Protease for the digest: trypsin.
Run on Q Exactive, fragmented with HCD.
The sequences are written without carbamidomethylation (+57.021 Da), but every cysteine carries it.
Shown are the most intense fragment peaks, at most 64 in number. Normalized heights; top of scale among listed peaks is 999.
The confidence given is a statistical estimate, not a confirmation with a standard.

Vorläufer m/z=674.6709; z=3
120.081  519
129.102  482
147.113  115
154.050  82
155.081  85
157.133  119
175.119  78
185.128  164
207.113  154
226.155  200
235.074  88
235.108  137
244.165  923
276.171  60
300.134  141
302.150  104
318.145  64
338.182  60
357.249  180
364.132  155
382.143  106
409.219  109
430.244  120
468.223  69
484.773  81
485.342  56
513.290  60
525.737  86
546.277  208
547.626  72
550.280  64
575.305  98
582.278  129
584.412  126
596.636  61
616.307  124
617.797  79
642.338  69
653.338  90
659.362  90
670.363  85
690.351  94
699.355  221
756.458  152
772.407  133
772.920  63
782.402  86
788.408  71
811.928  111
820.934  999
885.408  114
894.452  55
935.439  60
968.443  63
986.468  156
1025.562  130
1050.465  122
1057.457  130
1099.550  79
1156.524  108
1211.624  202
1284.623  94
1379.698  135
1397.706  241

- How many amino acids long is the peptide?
  Length: 19 residues.

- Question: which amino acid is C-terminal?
  Residue: lysine (K).

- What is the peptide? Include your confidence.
  FSM(ox)PGFKGEGPDGDVKLPK
Confidence: almost certain, 99%

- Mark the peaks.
  m/z 820.934: y16(2+)
m/z 244.165: y2
m/z 120.081: Imm-F
m/z 129.102: y1-18
m/z 1211.624: y12
m/z 226.155: y2-18
m/z 357.249: y3
m/z 364.132: b3-18
m/z 207.113: a2
m/z 756.458: y7
m/z 235.108: b2
m/z 772.407: y15(2+)
m/z 1025.562: y10
m/z 584.412: y5
m/z 616.307: int(PGFKGE)
m/z 430.244: int(PGFK)
m/z 147.113: y1
m/z 811.928: y16-18(2+)
m/z 382.143: b3
m/z 302.150: int(PGF)
m/z 653.338: p-64(3+)
m/z 235.074: int(SM(ox))
m/z 670.363: y13(2+)
m/z 155.081: int(PG)
m/z 484.773: y9(2+)
m/z 547.626: y16(3+)
m/z 318.145: b3-64
m/z 596.636: y17(3+)
m/z 276.171: int(FK)
m/z 485.342: y4
m/z 894.452: y17(2+)